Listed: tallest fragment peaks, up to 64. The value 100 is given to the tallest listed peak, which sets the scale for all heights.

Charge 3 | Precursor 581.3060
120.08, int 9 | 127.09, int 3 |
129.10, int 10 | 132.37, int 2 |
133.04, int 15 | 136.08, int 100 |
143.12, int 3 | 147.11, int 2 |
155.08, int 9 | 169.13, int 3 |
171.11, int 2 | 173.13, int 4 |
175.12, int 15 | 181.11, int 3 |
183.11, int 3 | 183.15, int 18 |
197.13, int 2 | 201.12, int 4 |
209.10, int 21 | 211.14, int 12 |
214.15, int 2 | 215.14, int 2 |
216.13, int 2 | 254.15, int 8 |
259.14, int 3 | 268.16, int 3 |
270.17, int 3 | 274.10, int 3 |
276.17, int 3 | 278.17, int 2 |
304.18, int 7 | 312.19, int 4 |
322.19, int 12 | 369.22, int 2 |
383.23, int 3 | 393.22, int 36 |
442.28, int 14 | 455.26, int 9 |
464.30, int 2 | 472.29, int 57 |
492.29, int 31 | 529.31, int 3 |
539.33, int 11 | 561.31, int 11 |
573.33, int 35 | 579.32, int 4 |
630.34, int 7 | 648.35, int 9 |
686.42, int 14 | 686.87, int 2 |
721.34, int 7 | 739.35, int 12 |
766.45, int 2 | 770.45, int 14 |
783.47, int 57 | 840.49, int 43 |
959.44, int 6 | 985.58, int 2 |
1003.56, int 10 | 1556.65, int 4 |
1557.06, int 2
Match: HAIAVSC(+57.02)YGPLTPVTR
How sure: confident, 99%
Modifications: carbamidomethylation on C7
Calculated monoisotopic mass: 1740.8981 Da
Precursor mass error: -1.1 ppm
Share of listed intensity explained: 84%
Cleavages seen: 13 of 15
Organism: Verticillium dahliae
Measured neutral mass: 1740.896 Da
Order not fixed by the main ion series: H1-A2, P13-V14
Marked peaks: immonium Y at 136.08; y4 at 472.29; y7 at 783.47; y8 at 840.49; b4 at 393.22; y5 at 573.33; b5 at 492.29; b2 at 209.10; int. PL-CO at 183.15; y1 at 175.12; immonium C(cam) at 133.04; y6 at 686.42; int. PL at 211.14; b7 at 739.35; b3 at 322.19; b6-H2O at 561.31; y9 at 1003.56; y4-NH3 at 455.26; int. GP at 155.08; b7-H2O at 721.34; b3-H2O at 304.18; b9 at 959.44; int. VT at 201.12; int. VT-CO at 173.13; b6 at 579.32; int. PLT at 312.19; y2 at 276.17; int. GP-CO at 127.09; int. GPL at 268.16; a2 at 181.11; y2-NH3 at 259.14; int. AV-CO at 143.12; int. VT-H2O at 183.11; y7-H2O²⁺ at 383.23; int. PV-CO at 169.13; a5 at 464.30; y7-NH3 at 766.45; int. AV at 171.11; int. LT at 215.14; y5-H2O²⁺ at 278.17; int. PV at 197.13

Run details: Taxonomy: Verticillium dahliae JR2. Experimental condition: strain: JR2; material: mycelium; medium: potato dextrose medium; time: 5 days growth; extract: GFP-Trap pull-down eluate. The enzyme used for digestion was trypsin. Spectrometer: Q Exactive HF. Where isotope peaks gave a fragment's charge, it was converted to its singly charged m/z.